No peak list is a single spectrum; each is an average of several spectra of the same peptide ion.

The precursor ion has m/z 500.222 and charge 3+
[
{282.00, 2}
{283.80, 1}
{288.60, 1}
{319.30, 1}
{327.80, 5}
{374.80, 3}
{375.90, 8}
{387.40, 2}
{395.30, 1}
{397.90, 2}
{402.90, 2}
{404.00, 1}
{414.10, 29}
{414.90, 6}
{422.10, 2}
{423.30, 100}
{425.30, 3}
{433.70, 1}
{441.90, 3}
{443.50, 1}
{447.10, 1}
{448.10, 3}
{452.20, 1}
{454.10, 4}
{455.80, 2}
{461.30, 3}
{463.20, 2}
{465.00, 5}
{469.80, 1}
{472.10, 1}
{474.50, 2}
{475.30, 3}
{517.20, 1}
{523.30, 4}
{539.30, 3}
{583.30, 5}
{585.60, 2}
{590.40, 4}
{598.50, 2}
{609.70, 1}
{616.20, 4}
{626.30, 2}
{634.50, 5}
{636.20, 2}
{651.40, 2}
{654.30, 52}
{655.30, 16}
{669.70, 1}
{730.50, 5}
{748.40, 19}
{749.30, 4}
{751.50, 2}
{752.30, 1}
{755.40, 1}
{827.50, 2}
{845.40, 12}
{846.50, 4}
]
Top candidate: HGVEC[Carbamidomethyl]APPQTC[Carbamidomethyl]SR (very high)
Formula: C59H95N21O21S2
Cleavages seen: 4 of 12
From protein: Lysine--tRNA ligase, cytoplasmic (krs1, Q9UUE6)
Residues whose order the peaks leave open: H1-C5, P8-Q9, T10-R13
Annotated peaks: 327.80 is b(6)++; 374.80 is y(6)++; 423.30 is b(4) or y(7)++; 523.30 is y(4); 583.30 is b(5); 654.30 is b(6); 655.30 is b(6) M+1; 748.40 is y(6); 749.30 is y(6) M+1; 845.40 is y(7); 846.50 is y(7) M+1

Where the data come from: The sample derives from Schizosaccharomyces pombe. The fragmentation method was CID. The fragment scans are low resolution (about ±0.5 m/z).